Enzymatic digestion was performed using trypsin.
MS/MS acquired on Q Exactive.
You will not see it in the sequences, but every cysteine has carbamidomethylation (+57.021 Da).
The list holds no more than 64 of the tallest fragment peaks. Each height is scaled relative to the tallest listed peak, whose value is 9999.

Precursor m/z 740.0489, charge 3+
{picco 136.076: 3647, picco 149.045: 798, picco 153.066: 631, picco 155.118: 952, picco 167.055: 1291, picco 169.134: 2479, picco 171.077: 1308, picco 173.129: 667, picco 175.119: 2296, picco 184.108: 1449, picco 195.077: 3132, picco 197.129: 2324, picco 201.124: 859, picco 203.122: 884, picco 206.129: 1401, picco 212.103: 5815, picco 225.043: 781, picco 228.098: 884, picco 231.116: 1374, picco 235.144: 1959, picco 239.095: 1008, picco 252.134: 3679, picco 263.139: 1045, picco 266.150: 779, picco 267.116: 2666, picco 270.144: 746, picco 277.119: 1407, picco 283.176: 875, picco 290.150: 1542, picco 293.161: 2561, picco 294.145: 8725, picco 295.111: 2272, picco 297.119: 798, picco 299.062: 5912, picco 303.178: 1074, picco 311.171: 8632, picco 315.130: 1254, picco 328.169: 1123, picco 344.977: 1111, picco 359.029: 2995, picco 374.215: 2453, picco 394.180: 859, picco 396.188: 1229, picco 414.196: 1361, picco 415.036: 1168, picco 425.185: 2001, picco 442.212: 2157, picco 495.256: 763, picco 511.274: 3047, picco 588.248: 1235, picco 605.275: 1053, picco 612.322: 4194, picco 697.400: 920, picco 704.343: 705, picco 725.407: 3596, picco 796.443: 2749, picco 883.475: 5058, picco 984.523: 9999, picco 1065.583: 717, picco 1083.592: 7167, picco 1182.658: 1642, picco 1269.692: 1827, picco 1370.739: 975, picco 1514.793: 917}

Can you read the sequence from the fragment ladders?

Taking the precursor at m/z 740.0489 with its charge of 3+, we get a neutral mass of 2217.125 Da.

Beginning at water plus a proton (19.018), read the y ions from the C-terminus:
y1 175.119: +156.101 = R
y2 303.178: +128.059 = Q
y3 374.215: +71.037 = A
y4 511.274: +137.059 = H
y5 612.322: +101.048 = T
y6 725.407: +113.085 = L/I
y7 796.443: +71.036 = A
y8 883.475: +87.032 = S
y9 984.523: +101.048 = T
y10 1083.592: +99.069 = V
y11 1182.658: +99.066 = V
y12 1269.692: +87.034 = S
y13 1370.739: +101.047 = T
y15 1514.793: +144.054 = a gap that fits G + S (order open)
From the final y ion to the full peptide (MH+): 703.34 = a gap that this step does not resolve

b ladder from the N-terminus, baseline proton = 1.007:
b2 212.103: +211.096 = a gap that fits N + P (order open)
b3 311.171: +99.068 = V
b4 442.212: +131.041 = M
b5 605.275: +163.063 = Y
b6 704.343: +99.068 = V

Combined: [211.096 Da]VMYV[144.054 Da]TSVVTSALTHAQR. These steps give only the mass of each gap. Mass does not tell L from I, so L stands for either.

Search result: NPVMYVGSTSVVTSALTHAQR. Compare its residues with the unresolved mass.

NP accounts for the 211.096 gap (calc. 211.096).
GS accounts for the 144.054 gap (calc. 144.053).
Total: 2217.121 Da calculated, 2217.125 Da from the precursor.

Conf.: 0.99
Ions assigned:
- y(9), 984.523
- b(3)-17, 294.145
- b(3), 311.171
- y(10), 1083.592
- b(2), 212.103
- y(8), 883.475
- y(5), 612.322
- imm Y, 136.076
- y(6), 725.407
- b(2)-17, 195.077
- y(4), 511.274
- y(7), 796.443
- MY-28 internal, 267.116
- b(3)-18, 293.161
- PV-28 internal, 169.134
- y(3), 374.215
- PV internal, 197.129
- y(1), 175.119
- MY internal, 295.111
- b(4), 442.212
- b(4)-17, 425.185
- YV-28 internal, 235.144
- y(12), 1269.692
- y(11), 1182.658
- a(2), 184.108
- VM internal, 231.116
- b(5)-17, 588.248
- PVM internal, 328.169
- y(2), 303.178
- b(5), 605.275
- YV internal, 263.139
- y(13), 1370.739
- y(15), 1514.793
- VM-28 internal, 203.122
- a(3), 283.176
- VT internal, 201.124
- VMY internal, 394.180
- y(10)-18, 1065.583
- b(6), 704.343
- VT-28 internal, 173.129